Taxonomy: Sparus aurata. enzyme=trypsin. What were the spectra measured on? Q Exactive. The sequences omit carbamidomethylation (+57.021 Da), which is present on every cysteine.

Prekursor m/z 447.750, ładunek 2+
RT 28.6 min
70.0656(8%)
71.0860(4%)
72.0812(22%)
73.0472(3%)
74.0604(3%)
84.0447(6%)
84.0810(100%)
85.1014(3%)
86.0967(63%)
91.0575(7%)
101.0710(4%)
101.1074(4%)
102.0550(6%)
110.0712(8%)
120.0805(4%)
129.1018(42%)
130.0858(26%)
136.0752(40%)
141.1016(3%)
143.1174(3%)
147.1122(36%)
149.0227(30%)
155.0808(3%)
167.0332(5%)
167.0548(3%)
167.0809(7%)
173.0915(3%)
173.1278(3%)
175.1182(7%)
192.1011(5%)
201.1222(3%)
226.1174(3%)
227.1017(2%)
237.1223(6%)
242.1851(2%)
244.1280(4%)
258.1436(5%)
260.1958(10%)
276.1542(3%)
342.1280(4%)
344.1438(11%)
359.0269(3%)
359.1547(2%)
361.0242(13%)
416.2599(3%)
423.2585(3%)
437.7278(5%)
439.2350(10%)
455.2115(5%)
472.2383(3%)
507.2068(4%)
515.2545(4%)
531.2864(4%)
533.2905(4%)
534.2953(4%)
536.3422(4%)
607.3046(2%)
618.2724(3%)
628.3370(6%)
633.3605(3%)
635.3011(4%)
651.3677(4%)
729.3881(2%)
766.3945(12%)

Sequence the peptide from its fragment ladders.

Precursor at m/z 447.750 and 2+, hence neutral mass 893.485 Da.

The y ladder begins at 19.018 (water plus a proton) and is read from the C-terminus:
y1 147.1122: +128.0944 = K
y2 260.1958: +113.0836 = L/I
y3 423.2585: +163.0627 = Y
y4 536.3422: +113.0837 = L/I
y5 651.3677: +115.0255 = D
y6 766.3945: +115.0268 = D
The last y ion falls 128.10 short of MH+, which corresponds to K

b ladder, read from the N-terminal end, beginning with a proton (1.007):
b2 244.1280: +243.1207 = perhaps D + K, or G + W, or R + S (order unknown)
b3 359.1547: +115.0267 = D
b4 472.2383: +113.0836 = L/I
b5 635.3011: +163.0628 = Y
What is left from the last b ion to MH+ less water: 241.18 = perhaps K + L/I (order unknown)

Calculated mass 893.486 Da; matched peptide KDDLYLK. The steps do not tell L from I, so the letters chosen there are not shown by the ladders.

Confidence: near certain
Labelled peaks: 84.0810 [imm. K-NH3], 86.0967 [imm. L/I], 101.1074 [a1], 129.1018 [y1-H2O], 130.0858 [y1-NH3], 136.0752 [imm. Y], 147.1122 [y1], 226.1174 [b2-H2O], 227.1017 [b2-NH3], 242.1851 [y2-H2O], 244.1280 [b2], 260.1958 [y2], 342.1280 [b3-NH3], 344.1438 [int(DDL)], 359.1547 [b3], 423.2585 [y3], 439.2350 [parent-NH3^2], 455.2115 [b4-NH3], 472.2383 [b4], 507.2068 [int(DDLY)], 536.3422 [y4], 607.3046 [a5], 618.2724 [b5-NH3], 633.3605 [y5-H2O], 635.3011 [b5], 651.3677 [y5], 766.3945 [y6]